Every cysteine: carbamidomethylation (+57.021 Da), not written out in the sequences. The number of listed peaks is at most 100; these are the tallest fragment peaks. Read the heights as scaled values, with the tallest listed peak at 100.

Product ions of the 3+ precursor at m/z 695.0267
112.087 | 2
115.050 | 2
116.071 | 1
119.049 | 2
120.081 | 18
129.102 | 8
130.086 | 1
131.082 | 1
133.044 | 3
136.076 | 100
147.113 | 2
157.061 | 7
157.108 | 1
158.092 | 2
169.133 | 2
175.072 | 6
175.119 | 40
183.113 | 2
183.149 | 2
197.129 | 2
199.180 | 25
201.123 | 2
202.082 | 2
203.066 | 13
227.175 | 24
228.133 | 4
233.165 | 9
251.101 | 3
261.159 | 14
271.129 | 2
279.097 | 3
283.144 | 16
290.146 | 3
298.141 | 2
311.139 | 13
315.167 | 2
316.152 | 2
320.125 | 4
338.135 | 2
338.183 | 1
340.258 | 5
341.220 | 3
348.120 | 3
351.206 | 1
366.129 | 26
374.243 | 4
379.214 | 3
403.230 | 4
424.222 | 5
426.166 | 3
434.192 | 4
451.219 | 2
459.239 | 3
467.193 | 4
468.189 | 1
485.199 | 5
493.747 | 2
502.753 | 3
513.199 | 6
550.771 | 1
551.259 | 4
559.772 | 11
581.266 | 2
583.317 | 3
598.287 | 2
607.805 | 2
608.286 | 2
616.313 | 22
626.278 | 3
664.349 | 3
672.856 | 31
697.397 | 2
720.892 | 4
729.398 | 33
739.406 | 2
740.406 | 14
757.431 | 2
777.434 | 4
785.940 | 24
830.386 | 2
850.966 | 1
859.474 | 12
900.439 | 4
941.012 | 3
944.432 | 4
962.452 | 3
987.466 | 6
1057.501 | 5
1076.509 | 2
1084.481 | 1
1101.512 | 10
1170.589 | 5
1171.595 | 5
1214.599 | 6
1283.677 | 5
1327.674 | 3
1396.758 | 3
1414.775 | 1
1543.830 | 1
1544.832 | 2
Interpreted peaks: 175.119 [y1], 290.146 [y2], 403.230 [y3], 757.431 [y6], 459.239 [y7++], 502.753 [y8++], 559.772 [y9++], 616.313 [y10++], 672.856 [y11++], 729.398 [y12++], 785.940 [y13++], 859.474 [y14++], 941.012 [y15++], 203.066 [b2], 366.129 [b3], 513.199 [b4], 626.278 [b5], 157.108 [y1-H2O], 158.092 [y1-NH3], 740.406 [y6-NH3], 900.439 [y7-NH3], 987.466 [y8-NH3], 493.747 [y8-H2O++], 1101.512 [y9-NH3], 550.771 [y9-H2O++], 551.259 [y9-NH3++], 1214.599 [y10-NH3], 607.805 [y10-NH3++], 1327.674 [y11-NH3], 664.349 [y11-NH3++], 777.434 [y13-NH3++], 850.966 [y14-NH3++], 348.120 [b3-H2O], 175.072 [a2], 338.135 [a3], 485.199 [a4], 598.287 [a5], 199.180 [internal LI-CO], 202.082 [internal NS], 227.175 [internal LI], 228.133 [internal LN], 233.165 [internal FL-CO], 251.101 [internal DY-CO], 261.159 [internal FL], 279.097 [internal DY], 283.144 [internal YF-CO], 311.139 [internal YF], 315.167 [internal LNS], 340.258 [internal LIL], 341.220 [internal LLN], 374.243 [internal FLI], 424.222 [internal YFL], 426.166 [internal DYF], 583.317 [internal PTRLD], 112.087 [imm R-NH3], 120.081 [imm F], 133.044 [imm C(cam)], 136.076 [imm Y]
Rank 1: SDYFLILLNSCPTRLDR, firm, 99%
Monoisotopic mass: 2082.0568 Da
Precursor error: +0.7 ppm
Bond coverage: 13 of 16
Measured neutral mass: 2082.058 Da

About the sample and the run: Sample details: run type: standard. Fragmentation by HCD. No biological sample was used; the peptides were synthesised.